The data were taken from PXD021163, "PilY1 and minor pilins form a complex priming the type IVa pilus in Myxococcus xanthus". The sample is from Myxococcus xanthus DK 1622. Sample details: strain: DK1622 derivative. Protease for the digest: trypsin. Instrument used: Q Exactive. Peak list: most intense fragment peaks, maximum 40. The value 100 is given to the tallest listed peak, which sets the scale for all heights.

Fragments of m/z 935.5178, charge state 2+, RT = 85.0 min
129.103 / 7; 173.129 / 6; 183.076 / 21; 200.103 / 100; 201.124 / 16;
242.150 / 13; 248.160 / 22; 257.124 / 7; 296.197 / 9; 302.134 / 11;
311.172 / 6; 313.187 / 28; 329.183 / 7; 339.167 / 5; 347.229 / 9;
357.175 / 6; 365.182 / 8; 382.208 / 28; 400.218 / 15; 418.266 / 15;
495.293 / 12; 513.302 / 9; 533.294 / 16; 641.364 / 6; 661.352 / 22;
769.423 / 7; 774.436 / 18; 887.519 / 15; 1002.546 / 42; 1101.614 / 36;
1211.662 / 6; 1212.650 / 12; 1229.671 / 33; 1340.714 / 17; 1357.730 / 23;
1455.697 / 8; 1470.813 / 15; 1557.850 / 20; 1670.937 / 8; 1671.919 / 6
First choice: AQLSLQQVDLLQDAVTK
Chance of being right: 99%
PTMs: none
Elemental formula: C81H140N22O28
Monoisotopic mass: 1869.0207 Da
Precursor mass error: +0.2 ppm
Matched intensity: 93%
Cleavages seen: 14 of 16
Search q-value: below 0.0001
Peak identities: y1-18 at 129.10 | LS-28 internal at 173.13 | b2-17 at 183.08 | b2 at 200.10 | LS internal at 201.12 | QL internal at 242.15 | y2 at 248.16 | QQ internal at 257.12 | QLS-18 internal at 311.17 | b3 at 313.19 | QLS internal at 329.18 | y3 at 347.23 | LQD internal at 357.18 | b4-18 at 382.21 | b4 at 400.22 | y4 at 418.27 | b5-18 at 495.29 | b5 at 513.30 | y5 at 533.29 | b6 at 641.36 | y6 at 661.35 | b7 at 769.42 | y7 at 774.44 | y8 at 887.52 | y9 at 1002.55 | y10 at 1101.61 | y11-18 at 1211.66 | y11-17 at 1212.65 | y11 at 1229.67 | y12-17 at 1340.71 | y12 at 1357.73 | y13 at 1470.81 | y14 at 1557.85 | y15 at 1670.94